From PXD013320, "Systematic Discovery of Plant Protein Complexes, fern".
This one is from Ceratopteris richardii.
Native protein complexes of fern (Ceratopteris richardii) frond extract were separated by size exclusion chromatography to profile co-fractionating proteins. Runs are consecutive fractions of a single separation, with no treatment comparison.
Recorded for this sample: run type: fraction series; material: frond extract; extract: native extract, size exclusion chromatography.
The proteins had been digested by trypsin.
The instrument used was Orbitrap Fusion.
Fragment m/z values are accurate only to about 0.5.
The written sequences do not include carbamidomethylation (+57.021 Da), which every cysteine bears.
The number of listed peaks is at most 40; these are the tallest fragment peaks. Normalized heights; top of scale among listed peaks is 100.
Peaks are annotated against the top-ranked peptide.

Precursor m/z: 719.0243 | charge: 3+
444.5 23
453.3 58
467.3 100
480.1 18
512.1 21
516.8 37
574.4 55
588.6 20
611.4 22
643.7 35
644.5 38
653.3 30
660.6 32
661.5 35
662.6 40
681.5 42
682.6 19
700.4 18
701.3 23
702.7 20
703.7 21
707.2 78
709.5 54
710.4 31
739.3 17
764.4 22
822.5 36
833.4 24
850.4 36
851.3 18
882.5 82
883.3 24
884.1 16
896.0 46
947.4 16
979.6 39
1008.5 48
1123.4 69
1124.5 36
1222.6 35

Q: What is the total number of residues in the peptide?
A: Residues: 21.

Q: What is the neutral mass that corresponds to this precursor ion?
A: Multiplying (m/z − 1.00728) by 3 gives a neutral mass of 2154.051 Da.

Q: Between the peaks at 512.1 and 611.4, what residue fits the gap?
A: The difference is 99.3, which corresponds to valine (V), residue mass 99.1.

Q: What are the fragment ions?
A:
- b9++, 467.3
- y4, 480.1
- b5, 512.1
- b10++, 516.8
- b11++, 574.4
- b18+++, 588.6
- b6, 611.4
- b13++, 653.3
- y19+++, 662.6
- y20+++ or b14++, 681.5
- b7, 739.3
- y16++, 822.5
- y8-NH3, 833.4
- y8, 850.4
- y8 isotope, 851.3
- y17++, 896.0
- b19++, 947.4
- y10, 1008.5
- y11, 1123.4
- y11 isotope, 1124.5
- y12, 1222.6

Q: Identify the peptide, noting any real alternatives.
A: LGGHFVQGHVDGTGTIVSMDK, probability 0.99